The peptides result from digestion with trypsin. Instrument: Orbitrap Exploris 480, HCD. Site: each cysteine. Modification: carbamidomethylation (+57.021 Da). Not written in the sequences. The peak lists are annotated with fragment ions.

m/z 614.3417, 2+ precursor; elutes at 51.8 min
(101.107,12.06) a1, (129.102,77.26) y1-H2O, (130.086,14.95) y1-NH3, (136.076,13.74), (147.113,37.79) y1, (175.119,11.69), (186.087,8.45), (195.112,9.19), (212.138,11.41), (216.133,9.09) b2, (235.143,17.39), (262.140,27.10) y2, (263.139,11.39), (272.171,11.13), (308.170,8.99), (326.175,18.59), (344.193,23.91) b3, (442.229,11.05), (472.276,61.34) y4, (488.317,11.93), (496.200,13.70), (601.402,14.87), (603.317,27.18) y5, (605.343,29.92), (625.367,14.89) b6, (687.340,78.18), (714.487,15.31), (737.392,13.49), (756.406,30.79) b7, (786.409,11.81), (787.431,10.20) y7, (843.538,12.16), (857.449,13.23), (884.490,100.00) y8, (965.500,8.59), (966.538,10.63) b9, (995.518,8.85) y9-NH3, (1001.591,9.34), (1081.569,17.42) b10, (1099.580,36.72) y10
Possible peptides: {"KSQPAIMPLDK": 0.99}
Modifications: none
Elemental formula: C54H94N14O16S
Measured neutral mass: 1226.669 Da